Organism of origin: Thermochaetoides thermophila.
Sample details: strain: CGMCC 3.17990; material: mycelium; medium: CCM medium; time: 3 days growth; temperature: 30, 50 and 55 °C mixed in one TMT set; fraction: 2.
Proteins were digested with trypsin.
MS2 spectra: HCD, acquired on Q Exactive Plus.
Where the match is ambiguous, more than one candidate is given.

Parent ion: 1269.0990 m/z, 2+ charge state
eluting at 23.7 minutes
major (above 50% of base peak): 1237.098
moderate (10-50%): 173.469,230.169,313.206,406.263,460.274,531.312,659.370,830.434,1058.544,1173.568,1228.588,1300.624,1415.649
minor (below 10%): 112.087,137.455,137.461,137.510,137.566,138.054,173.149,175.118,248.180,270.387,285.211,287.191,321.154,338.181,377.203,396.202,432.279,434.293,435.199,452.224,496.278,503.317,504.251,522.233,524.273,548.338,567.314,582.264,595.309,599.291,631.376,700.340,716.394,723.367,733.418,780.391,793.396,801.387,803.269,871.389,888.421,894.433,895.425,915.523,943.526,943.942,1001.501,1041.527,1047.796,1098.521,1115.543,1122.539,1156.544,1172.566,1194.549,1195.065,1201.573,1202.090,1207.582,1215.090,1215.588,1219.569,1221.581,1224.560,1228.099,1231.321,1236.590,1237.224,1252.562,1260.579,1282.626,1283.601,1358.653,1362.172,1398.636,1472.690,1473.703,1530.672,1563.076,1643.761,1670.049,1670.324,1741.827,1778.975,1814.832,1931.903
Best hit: [TMT6plex]-M[Oxidation]FAQGNIDDQGNLSTTFNYR, 0.99
Chemical formula: C106[13C]4H166N29[15N]O37S
Error: -0.8 ppm
Backbone bonds with an ion: 19 of 19
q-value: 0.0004
Source protein: Translocase of outer membrane 40 kDa subunit (CTHT_0028620, G0S7S2)
Location: 104-123
Peak labels: {"175.118": "y1 +R", "338.181": "y2 +Y", "452.224": "y3 +N", "599.291": "y4 +F", "700.340": "y5 +T", "801.387": "y6 +T", "888.421": "y7 +S", "1001.501": "y8 +L", "1115.543": "y9 +N", "1172.566": "y10 +G", "1300.624": "y11 +Q", "1415.649": "y12 +D", "1530.672": "y13 +D", "1643.761": "y14 +I", "1814.832": "y16 +GN", "377.203": "b1 +[TMT6plex]-M[Oxidation]", "524.273": "b2 +F", "595.309": "b3 +A", "723.367": "b4 +Q", "780.391": "b5 +G", "894.433": "b6 +N", "1122.539": "b8 +ID", "321.154": "y2-NH3", "435.199": "y3-NH3", "582.264": "y4-NH3", "871.389": "y7-NH3", "1098.521": "y9-NH3", "1283.601": "y11-NH3", "1398.636": "y12-NH3", "460.274": "b2-CH4SO", "531.312": "b3-CH4SO", "659.370": "b4-CH4SO", "716.394": "b5-CH4SO", "830.434": "b6-CH4SO", "1058.544": "b8-CH4SO", "1173.568": "b9-CH4SO", "1219.569": "b9-H2O", "1358.653": "b11-CH4SO", "1472.690": "b12-CH4SO", "496.278": "a2", "567.314": "a3", "1237.098": "precursor-CH4SO++", "1260.579": "precursor-NH3++", "112.087": "imm R-NH3", "230.169": "intact tag", "1473.703": "b12-CH4SO iso1"}